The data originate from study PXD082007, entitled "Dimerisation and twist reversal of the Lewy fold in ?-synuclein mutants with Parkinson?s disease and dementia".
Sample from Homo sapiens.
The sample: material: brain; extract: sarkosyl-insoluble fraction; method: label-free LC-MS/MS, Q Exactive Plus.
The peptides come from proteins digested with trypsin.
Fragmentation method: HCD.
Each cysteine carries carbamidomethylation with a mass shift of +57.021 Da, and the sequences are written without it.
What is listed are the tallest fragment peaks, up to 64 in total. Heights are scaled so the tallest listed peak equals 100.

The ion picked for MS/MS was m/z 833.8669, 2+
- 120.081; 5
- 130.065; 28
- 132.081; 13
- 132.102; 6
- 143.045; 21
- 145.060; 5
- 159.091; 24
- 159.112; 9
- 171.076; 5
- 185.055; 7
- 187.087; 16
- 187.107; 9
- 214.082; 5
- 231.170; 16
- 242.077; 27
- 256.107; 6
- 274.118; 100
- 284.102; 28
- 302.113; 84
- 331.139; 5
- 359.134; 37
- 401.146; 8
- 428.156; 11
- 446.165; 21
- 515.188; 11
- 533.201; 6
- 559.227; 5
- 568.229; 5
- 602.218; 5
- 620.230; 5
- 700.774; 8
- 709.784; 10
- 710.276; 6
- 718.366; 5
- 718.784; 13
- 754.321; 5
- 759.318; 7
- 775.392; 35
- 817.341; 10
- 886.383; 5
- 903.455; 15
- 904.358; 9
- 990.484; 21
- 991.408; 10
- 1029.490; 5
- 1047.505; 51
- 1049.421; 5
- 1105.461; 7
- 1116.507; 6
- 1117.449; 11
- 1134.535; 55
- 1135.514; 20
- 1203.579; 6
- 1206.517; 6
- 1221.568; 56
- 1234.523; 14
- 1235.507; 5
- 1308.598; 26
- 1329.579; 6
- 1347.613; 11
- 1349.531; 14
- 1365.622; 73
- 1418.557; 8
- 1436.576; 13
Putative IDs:
- DWGSSSGSQGREDSVL, probability 99%
PTMs: none | Theoretical neutral mass: 1665.7231 Da | Precursor mass error: -2.3 ppm | Matched intensity: 74% | Backbone bonds with an ion: 13 of 15 | Organism: Homo sapiens | Measured neutral mass: 1665.719 Da | Residues the ladder does not order: D1-W2, E12-D13
Matched peaks: 132.10 (y1) | 231.17 (y2) | 718.37 (y6) | 775.39 (y7) | 903.46 (y8) | 990.48 (y9) | 1047.51 (y10) | 1134.54 (y11) | 1221.57 (y12) | 1308.60 (y13) | 1365.62 (y14) | 302.11 (b2) | 359.13 (b3) | 446.17 (b4) | 533.20 (b5) | 620.23 (b6) | 1105.46 (b11) | 1349.53 (b13) | 1436.58 (b14) | 718.78 (b14++) | 1029.49 (y10-H2O) | 1347.61 (y14-H2O) | 284.10 (b2-H2O) | 428.16 (b4-H2O) | 515.19 (b5-H2O) | 602.22 (b6-H2O) | 1418.56 (b14-H2O) | 709.78 (b14-H2O++) | 710.28 (b14-NH3++) | 759.32 (b15-H2O++) | 274.12 (a2) | 331.14 (a3) | 145.06 (internal GS) | 159.11 (internal SV-CO) | 187.11 (internal SV) | 159.09 (Imm-W)